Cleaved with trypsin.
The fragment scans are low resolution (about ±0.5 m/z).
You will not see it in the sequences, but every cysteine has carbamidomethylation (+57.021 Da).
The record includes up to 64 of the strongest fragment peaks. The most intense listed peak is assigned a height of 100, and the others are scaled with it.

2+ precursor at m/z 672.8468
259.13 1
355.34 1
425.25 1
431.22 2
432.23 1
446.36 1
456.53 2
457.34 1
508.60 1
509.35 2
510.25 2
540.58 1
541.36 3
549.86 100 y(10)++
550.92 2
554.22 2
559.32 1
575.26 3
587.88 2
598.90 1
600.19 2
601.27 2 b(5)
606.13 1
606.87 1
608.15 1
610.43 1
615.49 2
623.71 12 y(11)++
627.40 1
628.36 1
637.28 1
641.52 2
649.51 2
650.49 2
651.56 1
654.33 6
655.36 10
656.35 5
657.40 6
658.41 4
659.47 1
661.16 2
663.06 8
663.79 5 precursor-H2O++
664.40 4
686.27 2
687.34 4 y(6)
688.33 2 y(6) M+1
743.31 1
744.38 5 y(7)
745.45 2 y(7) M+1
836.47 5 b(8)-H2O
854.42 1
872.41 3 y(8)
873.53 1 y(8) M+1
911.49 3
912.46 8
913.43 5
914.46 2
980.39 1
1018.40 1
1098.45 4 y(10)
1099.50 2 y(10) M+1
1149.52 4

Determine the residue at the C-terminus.
The residue is arginine (R).

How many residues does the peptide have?
Number of residues: 12.

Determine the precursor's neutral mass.
Neutral mass = 2 × (m/z − 1.00728) = 1343.679 Da.

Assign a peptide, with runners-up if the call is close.
VFPEQGPVNTTR [almost certain]

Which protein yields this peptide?
Protoporphyrinogen oxidase (CGI_10006854, K1PMP3), residues 362 to 373 (shared; other genes: 1).

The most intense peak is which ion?
The peak at m/z 549.86 is assigned to y(10)++, which represents the last 10 residues (PEQGPVNTTR), charge 2+.

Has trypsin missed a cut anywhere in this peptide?
None.